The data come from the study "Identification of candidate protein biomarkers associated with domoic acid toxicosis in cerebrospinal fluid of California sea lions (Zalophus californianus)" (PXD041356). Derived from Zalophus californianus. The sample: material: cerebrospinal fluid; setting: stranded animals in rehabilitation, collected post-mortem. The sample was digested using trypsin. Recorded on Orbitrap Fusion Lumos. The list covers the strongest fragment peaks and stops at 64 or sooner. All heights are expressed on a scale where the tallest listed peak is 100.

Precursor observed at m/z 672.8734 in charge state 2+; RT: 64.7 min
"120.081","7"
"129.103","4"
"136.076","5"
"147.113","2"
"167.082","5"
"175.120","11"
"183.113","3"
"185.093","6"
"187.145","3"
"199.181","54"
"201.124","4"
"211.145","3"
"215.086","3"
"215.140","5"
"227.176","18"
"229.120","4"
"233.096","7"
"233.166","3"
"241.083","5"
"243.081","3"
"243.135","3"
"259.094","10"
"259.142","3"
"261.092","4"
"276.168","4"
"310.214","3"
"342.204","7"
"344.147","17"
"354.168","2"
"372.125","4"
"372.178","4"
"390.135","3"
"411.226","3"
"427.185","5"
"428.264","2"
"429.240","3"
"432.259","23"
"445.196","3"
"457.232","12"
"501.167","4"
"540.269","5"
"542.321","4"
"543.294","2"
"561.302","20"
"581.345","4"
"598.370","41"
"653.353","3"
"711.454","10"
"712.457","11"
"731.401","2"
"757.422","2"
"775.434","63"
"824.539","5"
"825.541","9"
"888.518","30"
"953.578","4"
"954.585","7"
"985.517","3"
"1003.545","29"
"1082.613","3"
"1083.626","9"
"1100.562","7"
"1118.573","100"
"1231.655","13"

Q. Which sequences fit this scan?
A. LLDDLTLEGVTR (secure)

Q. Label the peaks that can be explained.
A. y1 (175.120); VT-H2O internal (183.113); LT-CO internal (187.145); a2 (199.181); VT internal (201.124); LT internal (215.140); b2 (227.176); LD internal (229.120); LE internal (243.135); y2-NH3 (259.142); y2 (276.168); b3 (342.204); LDD internal (344.147); a4 (429.240); y4 (432.259); DDLT internal (445.196); b4 (457.232); y5-H2O (543.294); y5 (561.302); b6-H2O (653.353); y7-H2O (757.422); y7 (775.434); y8 (888.518); y9 (1003.545); y10-H2O (1100.562); y10 (1118.573); y11 (1231.655)
Further peaks fit a co-eluting peptide: EMEELIPLVNR/2 at m/z 671.86, with b2 (261.092); b3 (390.135); y5 (598.370); y6 (711.454); y7 (824.539); y8 (953.578)